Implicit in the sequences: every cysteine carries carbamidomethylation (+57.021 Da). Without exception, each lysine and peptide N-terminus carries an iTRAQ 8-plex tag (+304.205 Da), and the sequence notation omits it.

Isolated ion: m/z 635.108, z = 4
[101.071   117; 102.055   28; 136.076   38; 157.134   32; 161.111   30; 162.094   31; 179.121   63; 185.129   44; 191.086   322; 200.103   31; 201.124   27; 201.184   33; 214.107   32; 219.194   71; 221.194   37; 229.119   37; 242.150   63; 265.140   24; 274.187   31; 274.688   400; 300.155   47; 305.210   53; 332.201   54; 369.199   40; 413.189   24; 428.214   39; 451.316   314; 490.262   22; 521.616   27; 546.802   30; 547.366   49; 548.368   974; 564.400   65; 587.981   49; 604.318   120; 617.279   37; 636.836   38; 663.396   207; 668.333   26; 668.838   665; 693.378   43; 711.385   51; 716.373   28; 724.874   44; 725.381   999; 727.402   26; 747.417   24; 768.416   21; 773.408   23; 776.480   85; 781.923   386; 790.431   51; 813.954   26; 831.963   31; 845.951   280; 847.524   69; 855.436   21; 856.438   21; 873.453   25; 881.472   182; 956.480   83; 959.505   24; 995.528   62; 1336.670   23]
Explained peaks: [(101.071, "Imm-Q"), (102.055, "Imm-E"), (157.134, "int AL-28"), (185.129, "int AL"), (200.103, "int QA"), (201.124, "int LD-28"), (229.119, "int LD"), (242.150, "int LQ"), (274.688, "y2^2"), (300.155, "int ALD"), (305.210, "intact tag"), (332.201, "y3^2"), (369.199, "b3^2"), (428.214, "int QALD"), (451.316, "y1"), (490.262, "b5^2"), (546.802, "b6^2"), (548.368, "y2"), (604.318, "b7^2"), (663.396, "y3"), (668.838, "b8^2"), (716.373, "b9-18^2"), (725.381, "b9^2"), (773.408, "b10-17^2"), (776.480, "y4"), (781.923, "b10^2"), (845.951, "b11^2"), (847.524, "y5"), (881.472, "b12^2"), (995.528, "b14^2"), (1336.670, "b8")]
Shortlist:
#1 M[Oxidation]RELELDELLQALDPK (confidence 99%)
Backbone bonds with an ion: 12 of 15; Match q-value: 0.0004; Species: Phaeodactylum tricornutum

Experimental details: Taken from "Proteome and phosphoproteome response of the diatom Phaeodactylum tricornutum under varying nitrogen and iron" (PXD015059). The biological source of the sample is Phaeodactylum tricornutum. Trypsin digestion, iTRAQ 8-plex labelling, fractionation, IMAC phosphopeptide enrichment for phospho runs, LC-MS/MS on LTQ Orbitrap Velos or Velos Pro. Conditions of this sample: material: cells. The protease here was trypsin. Mass spectrometer: LTQ Orbitrap Velos.